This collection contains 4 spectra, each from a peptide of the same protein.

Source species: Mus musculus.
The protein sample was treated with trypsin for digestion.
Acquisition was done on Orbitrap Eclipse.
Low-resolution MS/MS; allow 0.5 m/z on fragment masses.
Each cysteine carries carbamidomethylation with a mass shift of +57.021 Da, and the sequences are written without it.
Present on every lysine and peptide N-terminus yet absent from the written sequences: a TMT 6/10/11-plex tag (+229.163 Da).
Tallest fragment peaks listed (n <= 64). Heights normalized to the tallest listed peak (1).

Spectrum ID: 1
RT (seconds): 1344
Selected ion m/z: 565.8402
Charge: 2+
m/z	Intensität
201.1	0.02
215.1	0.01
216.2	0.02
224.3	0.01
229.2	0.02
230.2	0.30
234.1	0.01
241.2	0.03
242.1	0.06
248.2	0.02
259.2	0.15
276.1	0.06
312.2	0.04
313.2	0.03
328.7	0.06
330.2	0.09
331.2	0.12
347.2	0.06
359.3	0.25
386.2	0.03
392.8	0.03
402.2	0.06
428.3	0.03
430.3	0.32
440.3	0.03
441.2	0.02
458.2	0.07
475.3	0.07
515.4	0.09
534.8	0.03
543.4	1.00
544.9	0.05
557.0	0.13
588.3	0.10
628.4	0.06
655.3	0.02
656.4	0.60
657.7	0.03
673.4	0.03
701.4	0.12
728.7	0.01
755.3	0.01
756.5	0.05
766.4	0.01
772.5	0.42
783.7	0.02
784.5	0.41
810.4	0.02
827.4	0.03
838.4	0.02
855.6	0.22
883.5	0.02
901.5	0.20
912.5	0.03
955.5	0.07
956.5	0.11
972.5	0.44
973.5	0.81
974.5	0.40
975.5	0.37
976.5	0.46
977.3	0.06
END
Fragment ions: 276.1 y2 +TR, 347.2 y3 +A, 475.3 y4 +Q, 588.3 y5 +I, 701.4 y6 +L, 772.5 y7 +A, 359.3 b1 +E, 430.3 b2 +A, 543.4 b3 +L, 656.4 b4 +I, 784.5 b5 +Q, 855.6 b6 +A, 956.5 b7 +T, 259.2 y2-NH3, 330.2 y3-NH3, 458.2 y4-NH3, 331.2 a1, 402.2 a2, 515.4 a3, 628.4 a4, 756.5 a5, 557.0 parent-H2O++
Match: EALIQATR, 0.99

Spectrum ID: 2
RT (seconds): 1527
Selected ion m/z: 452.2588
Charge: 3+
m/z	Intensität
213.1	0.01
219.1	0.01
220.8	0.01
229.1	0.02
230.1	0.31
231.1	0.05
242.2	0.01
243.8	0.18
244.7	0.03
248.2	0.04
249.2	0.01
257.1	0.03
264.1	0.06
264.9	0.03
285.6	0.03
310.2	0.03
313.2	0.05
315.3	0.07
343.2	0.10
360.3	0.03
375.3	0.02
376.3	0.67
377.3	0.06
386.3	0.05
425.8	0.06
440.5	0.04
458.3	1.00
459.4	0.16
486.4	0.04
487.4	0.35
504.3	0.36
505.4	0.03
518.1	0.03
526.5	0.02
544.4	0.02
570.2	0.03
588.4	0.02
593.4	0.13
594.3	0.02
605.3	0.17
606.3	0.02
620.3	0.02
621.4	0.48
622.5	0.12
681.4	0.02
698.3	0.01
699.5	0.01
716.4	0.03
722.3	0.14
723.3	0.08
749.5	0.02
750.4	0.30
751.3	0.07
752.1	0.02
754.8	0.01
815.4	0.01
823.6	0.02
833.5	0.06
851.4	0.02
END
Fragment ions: 376.3 y1 +K, 504.3 y2 +Q, 605.3 y3 +T, 343.2 b1 +L, 458.3 b2 +D, 621.4 b3 +Y, 750.4 b4 +E, 851.4 b5 +T, 716.4 y4-H2O, 833.5 b5-H2O, 315.3 a1, 593.4 a3, 377.3 y1 iso1, 459.4 b2 iso1, 505.4 y2 iso1, 606.3 y3 iso1, 622.5 b3 iso1, 751.3 b4 iso1
Match: LDYETQK, 0.99

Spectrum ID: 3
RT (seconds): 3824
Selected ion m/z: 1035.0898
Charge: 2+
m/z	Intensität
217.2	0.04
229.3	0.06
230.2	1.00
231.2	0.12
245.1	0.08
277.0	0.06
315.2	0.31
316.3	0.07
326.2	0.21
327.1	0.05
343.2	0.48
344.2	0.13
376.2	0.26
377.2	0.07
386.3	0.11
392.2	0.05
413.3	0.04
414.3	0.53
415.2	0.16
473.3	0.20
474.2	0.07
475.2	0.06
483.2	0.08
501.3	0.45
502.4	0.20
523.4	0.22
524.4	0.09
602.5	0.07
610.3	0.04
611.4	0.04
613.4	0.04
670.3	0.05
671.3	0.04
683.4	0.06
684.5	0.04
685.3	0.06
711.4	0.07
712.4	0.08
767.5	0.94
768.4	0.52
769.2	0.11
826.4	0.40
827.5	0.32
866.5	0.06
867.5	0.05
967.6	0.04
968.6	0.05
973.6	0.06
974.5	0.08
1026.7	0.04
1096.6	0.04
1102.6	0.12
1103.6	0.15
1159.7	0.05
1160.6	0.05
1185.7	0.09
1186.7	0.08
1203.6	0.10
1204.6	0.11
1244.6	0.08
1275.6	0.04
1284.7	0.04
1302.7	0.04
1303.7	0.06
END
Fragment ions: 376.2 y1 +K, 523.4 y2 +F, 670.3 y3 +F, 767.5 y4 +P, 866.5 y5 +V, 967.6 y6 +T, 1096.6 y7 +E, 343.2 b1 +L, 414.3 b2 +A, 501.3 b3 +S, 711.4 b5 +PL, 826.4 b6 +D, 973.6 b7 +F, 1102.6 b8 +E, 1203.6 b9 +T, 1302.7 b10 +V, 483.2 b3-H2O, 1185.7 b9-H2O, 1284.7 b10-H2O, 315.2 a1, 386.3 a2, 473.3 a3, 683.4 a5, 377.2 y1 iso1, 415.2 b2 iso1, 502.4 b3 iso1, 524.4 y2 iso1, 768.4 y4 iso1
Match: LASPLDFETVPFFK, 0.99

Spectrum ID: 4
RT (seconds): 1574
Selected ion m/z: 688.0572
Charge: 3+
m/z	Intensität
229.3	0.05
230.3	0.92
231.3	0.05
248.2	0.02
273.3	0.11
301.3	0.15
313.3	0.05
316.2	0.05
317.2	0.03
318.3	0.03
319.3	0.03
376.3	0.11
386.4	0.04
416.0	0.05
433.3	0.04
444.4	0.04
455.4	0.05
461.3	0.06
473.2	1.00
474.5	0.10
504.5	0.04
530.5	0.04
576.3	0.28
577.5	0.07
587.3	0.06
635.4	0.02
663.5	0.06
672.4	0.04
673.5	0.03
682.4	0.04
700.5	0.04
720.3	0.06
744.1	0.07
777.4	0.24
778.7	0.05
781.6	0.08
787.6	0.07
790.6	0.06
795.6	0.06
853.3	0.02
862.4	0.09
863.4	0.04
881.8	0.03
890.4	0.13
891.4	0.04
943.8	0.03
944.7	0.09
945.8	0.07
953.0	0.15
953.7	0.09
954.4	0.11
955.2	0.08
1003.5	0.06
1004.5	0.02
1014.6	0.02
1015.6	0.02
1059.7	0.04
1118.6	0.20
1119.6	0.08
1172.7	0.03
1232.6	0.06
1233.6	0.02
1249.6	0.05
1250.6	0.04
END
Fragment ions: 376.3 y1 +K, 416.0 y3++ +KP, 944.7 y4 +N, 1059.7 y5 +D, 1172.7 y6 +L, 700.5 y9++ +GGI, 744.1 y10++ +S, 301.3 b1 +A, 461.3 b2 +C, 576.3 b3 +D, 720.3 b5 +SG, 777.4 b6 +G, 890.4 b7 +I, 1003.5 b8 +L, 1118.6 b9 +D, 1232.6 b10 +N, 795.6 b11++ +K, 455.4 y2-H2O, 273.3 a1, 433.3 a2, 862.4 a7, 473.2 y2 or y4++, 577.5 b3 iso1, 891.4 b7 iso1, 1004.5 b8 iso1, 1119.6 b9 iso1, 1233.6 b10 iso1
Match: ACDSGGILDNKPK, 0.99

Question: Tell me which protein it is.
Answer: Cadherin-related family member 2 (Cdhr2, E9Q7P9).

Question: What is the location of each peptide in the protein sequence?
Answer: LASPLDFETVPFFK (81-94), ACDSGGILDNKPK (206-218), LDYETQK (765-771), EALIQATR (1067-1074).

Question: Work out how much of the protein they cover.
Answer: 42 of 1308 residues, which is 3%.